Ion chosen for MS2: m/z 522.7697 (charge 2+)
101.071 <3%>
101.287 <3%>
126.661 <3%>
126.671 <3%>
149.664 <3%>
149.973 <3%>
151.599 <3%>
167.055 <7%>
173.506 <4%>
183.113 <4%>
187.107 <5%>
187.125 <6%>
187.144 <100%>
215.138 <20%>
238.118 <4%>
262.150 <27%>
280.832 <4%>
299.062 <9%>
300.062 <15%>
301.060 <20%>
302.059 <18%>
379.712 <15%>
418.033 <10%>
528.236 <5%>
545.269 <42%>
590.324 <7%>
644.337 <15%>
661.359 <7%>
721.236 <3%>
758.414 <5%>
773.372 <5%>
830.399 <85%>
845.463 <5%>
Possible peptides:
#1 TIGEVPADSR - confident
PTMs: none
Elemental formula: C43H73N13O17
Monoisotopic mass: 1043.5247 Da
Intensity explained: 64%
Bonds covered: 5 of 9
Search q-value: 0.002
Source protein: Peptidyl-prolyl cis-trans isomerase (MEDL_31122, A0A8S3SH88)
Protein's organism: Mytilus edulis
Stretches of unproven order: T1-I2, P6-D8, S9-R10
Peak assignments: 187.144 [a2]; 215.138 [b2]; 262.150 [y2]; 528.236 [y5-NH3]; 545.269 [y5]; 644.337 [y6]; 773.372 [y7]; 830.399 [y8]

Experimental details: Source species: Mytilus edulis. The proteins had been digested by trypsin. Data were collected on Orbitrap Fusion.